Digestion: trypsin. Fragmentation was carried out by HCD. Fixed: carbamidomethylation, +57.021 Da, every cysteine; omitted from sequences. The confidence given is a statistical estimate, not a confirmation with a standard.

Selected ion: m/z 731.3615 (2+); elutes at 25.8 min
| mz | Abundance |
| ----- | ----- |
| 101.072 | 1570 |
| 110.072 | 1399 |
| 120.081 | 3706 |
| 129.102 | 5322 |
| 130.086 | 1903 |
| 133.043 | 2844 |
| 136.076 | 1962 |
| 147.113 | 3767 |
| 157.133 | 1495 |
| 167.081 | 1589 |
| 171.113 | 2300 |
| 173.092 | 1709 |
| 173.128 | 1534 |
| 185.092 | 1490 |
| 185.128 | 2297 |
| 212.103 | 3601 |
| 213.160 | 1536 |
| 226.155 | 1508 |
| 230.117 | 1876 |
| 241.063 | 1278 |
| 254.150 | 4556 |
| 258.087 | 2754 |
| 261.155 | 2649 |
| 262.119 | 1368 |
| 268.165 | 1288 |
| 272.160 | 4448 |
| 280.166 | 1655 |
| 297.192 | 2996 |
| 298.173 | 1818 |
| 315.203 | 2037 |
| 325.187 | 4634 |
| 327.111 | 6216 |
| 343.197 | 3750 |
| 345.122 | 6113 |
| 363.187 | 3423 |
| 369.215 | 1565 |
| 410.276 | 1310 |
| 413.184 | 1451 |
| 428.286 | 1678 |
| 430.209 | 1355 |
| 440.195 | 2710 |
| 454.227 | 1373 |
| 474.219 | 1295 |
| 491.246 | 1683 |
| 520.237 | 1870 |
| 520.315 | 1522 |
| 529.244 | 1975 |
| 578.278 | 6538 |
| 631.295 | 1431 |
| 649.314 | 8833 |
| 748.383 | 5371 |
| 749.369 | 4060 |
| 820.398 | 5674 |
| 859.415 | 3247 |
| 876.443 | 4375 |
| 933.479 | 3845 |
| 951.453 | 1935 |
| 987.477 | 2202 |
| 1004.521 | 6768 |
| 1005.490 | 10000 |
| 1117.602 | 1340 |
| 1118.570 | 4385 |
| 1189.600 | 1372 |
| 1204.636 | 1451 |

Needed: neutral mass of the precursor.
Mass (neutral) 1460.708 Da, computed as (m/z − 1.00728) × 2.

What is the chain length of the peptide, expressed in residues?
Length: 13 residues.

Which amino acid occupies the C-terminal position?
K = lysine.

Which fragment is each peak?
imm. Q: 101.072
y1-H2O: 129.102
y1-NH3: 130.086
a1: 133.043
y1: 147.113
y2: 261.155
int PSI-H2O: 280.166
int PSI: 298.173
b3-H2O: 327.111
y3-NH3: 343.197
b3: 345.122
int PSIA: 369.215
b4-H2O: 440.195
b5: 529.244
y7: 820.398
y8: 933.479
y9: 1004.521
y10: 1117.602
y11: 1204.636

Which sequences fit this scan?
1) CPSIAIATQCVNK 99%
Likely interfering peptide: LGTALEQVASQSEK/2 at m/z 730.88, with b2 171.113, b3 272.160, y3 363.187, y4 491.246, y5 578.278, y6 649.314, y7 748.383, y8 876.443, y9 1005.490, y10 1118.570, y11 1189.600